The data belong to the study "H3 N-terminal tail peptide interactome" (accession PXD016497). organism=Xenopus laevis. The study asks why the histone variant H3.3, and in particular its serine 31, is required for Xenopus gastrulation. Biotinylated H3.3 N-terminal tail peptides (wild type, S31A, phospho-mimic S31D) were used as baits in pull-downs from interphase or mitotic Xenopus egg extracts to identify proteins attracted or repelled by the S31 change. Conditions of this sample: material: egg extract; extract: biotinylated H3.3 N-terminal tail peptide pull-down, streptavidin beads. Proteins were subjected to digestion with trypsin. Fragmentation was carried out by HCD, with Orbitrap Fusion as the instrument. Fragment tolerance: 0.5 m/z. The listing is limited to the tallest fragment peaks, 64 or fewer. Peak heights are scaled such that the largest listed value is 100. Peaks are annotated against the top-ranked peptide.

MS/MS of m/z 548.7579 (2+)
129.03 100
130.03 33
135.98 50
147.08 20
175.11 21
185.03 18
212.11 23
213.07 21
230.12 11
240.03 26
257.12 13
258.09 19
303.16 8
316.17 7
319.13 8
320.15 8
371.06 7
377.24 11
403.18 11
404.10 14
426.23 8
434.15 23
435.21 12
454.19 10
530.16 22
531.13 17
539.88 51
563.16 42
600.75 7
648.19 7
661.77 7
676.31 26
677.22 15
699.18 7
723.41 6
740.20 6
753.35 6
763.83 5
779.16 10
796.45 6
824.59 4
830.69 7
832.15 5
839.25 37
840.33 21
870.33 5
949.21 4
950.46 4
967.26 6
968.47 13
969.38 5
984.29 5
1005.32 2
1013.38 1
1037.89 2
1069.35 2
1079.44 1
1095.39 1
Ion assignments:
y1+: 175.11
y2+: 303.16
y3+: 434.15
y4+: 563.16
y5+: 676.31
y6+: 839.25
y7+: 968.47
b2+: 258.09
y7-H2O+: 950.46
b2-H2O+: 240.03
b3-H2O+: 403.18
b3-NH3+: 404.10
a2+: 230.12
p-H2O++: 539.88
Y immonium: 135.98
y5+ isotope: 677.22
y6+ isotope: 840.33
y7+ isotope: 969.38
Sequences that fit:
* QEYLEMQR 0.99
Mods: none | Molecular formula: C46H73N13O16S | Precursor mass error: -0.6 ppm | Measured neutral mass: 1095.501 Da